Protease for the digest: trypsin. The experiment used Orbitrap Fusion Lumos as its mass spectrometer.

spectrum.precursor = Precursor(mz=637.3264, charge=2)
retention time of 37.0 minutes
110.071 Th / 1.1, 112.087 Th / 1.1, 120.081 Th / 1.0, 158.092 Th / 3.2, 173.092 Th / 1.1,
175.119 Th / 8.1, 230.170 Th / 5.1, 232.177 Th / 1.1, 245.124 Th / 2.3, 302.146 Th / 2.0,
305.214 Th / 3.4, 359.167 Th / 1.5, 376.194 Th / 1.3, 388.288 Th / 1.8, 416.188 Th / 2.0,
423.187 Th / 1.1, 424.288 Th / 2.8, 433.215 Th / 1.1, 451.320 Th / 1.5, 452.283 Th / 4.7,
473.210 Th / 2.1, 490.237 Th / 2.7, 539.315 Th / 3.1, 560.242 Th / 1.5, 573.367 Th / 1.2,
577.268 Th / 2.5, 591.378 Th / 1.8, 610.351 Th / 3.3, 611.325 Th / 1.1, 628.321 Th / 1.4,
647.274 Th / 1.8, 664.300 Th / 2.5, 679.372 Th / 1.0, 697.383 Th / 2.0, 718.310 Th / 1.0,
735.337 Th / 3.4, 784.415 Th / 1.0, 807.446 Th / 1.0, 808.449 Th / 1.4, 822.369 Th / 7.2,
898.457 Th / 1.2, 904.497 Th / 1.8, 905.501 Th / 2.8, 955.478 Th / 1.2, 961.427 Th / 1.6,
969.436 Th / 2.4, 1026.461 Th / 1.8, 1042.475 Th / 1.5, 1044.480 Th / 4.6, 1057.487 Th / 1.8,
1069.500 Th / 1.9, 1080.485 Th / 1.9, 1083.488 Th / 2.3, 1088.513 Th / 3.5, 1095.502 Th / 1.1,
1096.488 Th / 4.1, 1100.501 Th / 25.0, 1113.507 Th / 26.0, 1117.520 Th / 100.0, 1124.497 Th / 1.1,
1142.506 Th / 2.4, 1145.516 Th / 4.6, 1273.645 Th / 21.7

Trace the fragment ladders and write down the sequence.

Precursor m/z = 637.3264, charge = 2+, neutral mass = 1272.638 Da.

y series | from C-terminus | start H2O + H+ (19.018):
y1 175.119: +156.101 = R
y ion 376.194: +201.075 = a mass that would fit N + S
y ion 433.215: +57.021 = G
y ion 490.237: +57.022 = G
y ion 577.268: +87.031 = S
y ion 664.300: +87.032 = S
y ion 735.337: +71.037 = A
y ion 822.369: +87.032 = S
How far from the last y ion to MH+? 451.28 = F with the terminal +304.21

b series, N-terminal end first, starting from the mass of a proton (1.007):
b1 452.283: +451.276 = F with the terminal +304.21
b2 539.315: +87.032 = S
b3 610.351: +71.036 = A
b4 697.383: +87.032 = S
b5 784.415: +87.032 = S
b ion 898.457: +114.042 = possibly N, or G + G
b ion 955.478: +57.021 = G
Between the last b ion and the whole peptide (MH+ - H2O): 300.16 = a gap, not read here

Between the cleavages of b 955.478 and y 175.119, by the precursor mass: 144.06 = a mass that would fit G + S

Together the steps give (+304.21)-FSASSGGG[gap 144.06]R, with each open stretch written as its mass.

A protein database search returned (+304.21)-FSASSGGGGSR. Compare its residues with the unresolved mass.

GS accounts for the 144.06 gap (calc. 144.053).
The peptide's calculated mass is 1272.638 Da.

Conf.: high, 99%
Explained peaks:
- 112.087: imm(R-NH3)
- 120.081: imm(F)
- 158.092: y1-NH3
- 175.119: y1
- 245.124: y2-NH3
- 302.146: y3-NH3
- 305.214: cleaved tag
- 359.167: y4-NH3
- 376.194: y4
- 416.188: y5-NH3
- 424.288: a1
- 433.215: y5
- 452.283: b1
- 473.210: y6-NH3
- 490.237: y6
- 539.315: b2
- 560.242: y7-NH3
- 577.268: y7
- 610.351: b3
- 628.321: parent-H2O 2+
- 647.274: y8-NH3
- 664.300: y8
- 679.372: b4-H2O
- 697.383: b4
- 718.310: y9-NH3
- 735.337: y9
- 784.415: b5
- 822.369: y10
- 898.457: b7
- 955.478: b8
- 1273.645: parent